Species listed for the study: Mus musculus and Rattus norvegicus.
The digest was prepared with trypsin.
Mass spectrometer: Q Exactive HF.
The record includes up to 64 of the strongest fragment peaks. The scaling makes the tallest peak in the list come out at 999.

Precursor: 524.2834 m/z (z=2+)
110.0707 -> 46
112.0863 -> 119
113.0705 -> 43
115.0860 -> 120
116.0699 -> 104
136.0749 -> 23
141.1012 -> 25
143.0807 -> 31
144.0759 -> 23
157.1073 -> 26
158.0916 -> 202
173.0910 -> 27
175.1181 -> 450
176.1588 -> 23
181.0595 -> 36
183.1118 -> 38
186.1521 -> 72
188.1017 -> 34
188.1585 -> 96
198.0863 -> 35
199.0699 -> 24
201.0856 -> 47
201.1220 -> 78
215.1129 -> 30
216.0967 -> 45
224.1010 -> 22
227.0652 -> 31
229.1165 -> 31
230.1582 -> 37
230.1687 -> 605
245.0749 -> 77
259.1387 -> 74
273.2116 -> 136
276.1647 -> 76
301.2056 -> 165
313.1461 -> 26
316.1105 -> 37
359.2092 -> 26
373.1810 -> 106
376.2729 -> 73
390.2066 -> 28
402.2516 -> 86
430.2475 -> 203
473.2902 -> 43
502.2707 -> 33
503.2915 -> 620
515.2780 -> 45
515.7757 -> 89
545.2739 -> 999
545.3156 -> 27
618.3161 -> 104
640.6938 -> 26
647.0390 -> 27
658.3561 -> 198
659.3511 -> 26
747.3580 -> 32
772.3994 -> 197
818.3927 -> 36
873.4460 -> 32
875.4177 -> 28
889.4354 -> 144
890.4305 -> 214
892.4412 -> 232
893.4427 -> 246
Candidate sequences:
- (tmt)-AEDLNTR: 99%
Modified residues: a TMT 6/10/11-plex tag on the N-terminus; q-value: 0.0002; Precursor neutral mass: 1046.552 Da; Stretches of unproven order: none
Peak assignments: 175.1181: y1; 276.1647: y2; 390.2066: y3; 503.2915: y4; 618.3161: y5; 747.3580: y6; 301.2056: b1; 430.2475: b2; 545.2739: b3; 658.3561: b4; 772.3994: b5; 873.4460: b6; 157.1073: y1-H2O; 158.0916: y1-NH3; 259.1387: y2-NH3; 373.1810: y3-NH3; 273.2116: a1; 402.2516: a2; 515.2780: precursor-H2O++; 188.1017: NT-CO internal; 198.0863: NT-H2O internal; 201.1220: DL-CO internal; 216.0967: NT internal; 227.0652: ED-H2O internal; 229.1165: DL internal; 245.0749: ED internal; 112.0863: Imm-R-NH3; 230.1687: whole tag